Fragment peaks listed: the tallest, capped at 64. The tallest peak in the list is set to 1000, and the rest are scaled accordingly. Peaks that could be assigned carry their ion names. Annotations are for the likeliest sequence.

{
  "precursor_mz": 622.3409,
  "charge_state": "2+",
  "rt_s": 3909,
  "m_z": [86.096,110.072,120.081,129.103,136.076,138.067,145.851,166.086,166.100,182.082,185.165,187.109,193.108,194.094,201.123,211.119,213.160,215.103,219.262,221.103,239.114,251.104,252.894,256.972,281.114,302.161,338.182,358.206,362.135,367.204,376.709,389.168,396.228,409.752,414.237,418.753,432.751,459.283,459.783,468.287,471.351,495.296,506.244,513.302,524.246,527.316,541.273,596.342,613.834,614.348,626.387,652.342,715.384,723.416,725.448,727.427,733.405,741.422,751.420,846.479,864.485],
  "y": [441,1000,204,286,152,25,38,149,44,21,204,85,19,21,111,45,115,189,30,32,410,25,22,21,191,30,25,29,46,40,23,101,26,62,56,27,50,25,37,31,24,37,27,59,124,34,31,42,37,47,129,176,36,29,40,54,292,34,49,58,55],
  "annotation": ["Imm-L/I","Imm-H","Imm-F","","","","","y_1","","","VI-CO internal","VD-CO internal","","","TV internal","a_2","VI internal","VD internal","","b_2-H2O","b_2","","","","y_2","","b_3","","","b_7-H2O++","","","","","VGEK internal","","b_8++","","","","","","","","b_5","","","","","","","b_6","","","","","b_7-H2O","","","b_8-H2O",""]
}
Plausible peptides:
1. HTVGEKVIVDF (confidence 0.99)
PTMs: none
Formula: C57H90N14O17
Calculated monoisotopic mass: 1242.6608 Da
Intensity explained: 68%
Cleavages seen: 7 of 10
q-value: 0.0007
Source protein: Aprataxin (APTX, Q7Z2E3)
Location: 242-252
Organism: Homo sapiens
Precursor neutral mass: 1242.667 Da

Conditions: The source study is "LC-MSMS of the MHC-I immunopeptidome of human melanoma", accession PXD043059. The specimen is from Homo sapiens. Sample conditions: extract: MHC class I immunoprecipitated peptides. The peptides were not produced by a protease digestion step. MS instrument: orbitrap.